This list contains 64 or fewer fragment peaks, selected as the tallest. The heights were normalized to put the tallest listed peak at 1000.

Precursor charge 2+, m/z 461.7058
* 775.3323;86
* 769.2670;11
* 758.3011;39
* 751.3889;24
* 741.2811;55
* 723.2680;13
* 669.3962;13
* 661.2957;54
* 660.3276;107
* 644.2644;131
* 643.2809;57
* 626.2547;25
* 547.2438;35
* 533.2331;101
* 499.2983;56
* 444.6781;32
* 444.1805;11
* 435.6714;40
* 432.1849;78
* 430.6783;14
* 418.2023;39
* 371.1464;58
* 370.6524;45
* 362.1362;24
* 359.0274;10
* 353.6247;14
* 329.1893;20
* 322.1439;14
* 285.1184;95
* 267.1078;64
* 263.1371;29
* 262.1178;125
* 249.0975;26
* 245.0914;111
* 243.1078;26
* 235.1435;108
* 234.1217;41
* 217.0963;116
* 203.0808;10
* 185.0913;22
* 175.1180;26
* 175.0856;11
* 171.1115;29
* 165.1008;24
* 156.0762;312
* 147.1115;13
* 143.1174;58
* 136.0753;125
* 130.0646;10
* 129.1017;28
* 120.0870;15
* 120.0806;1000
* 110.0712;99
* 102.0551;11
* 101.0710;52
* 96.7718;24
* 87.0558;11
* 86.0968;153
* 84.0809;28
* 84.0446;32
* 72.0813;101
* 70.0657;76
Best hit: FNQTFEH
Confidence: 99%
Modified residues: none
Explained intensity: 60%
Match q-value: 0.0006
Labelled peaks: y1 = 156.0762; y2 = 285.1184; y3 = 432.1849; y4 = 533.2331; y5 = 661.2957; y6 = 775.3323; b2 = 262.1178; y2-H2O = 267.1078; y5-H2O = 643.2809; y5-NH3 = 644.2644; y5-H2O²⁺ = 322.1439; y6-NH3 = 758.3011; b2-NH3 = 245.0914; a2 = 234.1217; int. NQ = 243.1078; Imm-E-H2O = 84.0446; Imm-N = 87.0558; Imm-Q = 101.0710; Imm-E = 102.0551; Imm-H = 110.0712; Imm-F = 120.0806

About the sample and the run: Cleavage enzyme: trypsin. Tandem mass spectra were obtained on Q Exactive by means of HCD fragmentation.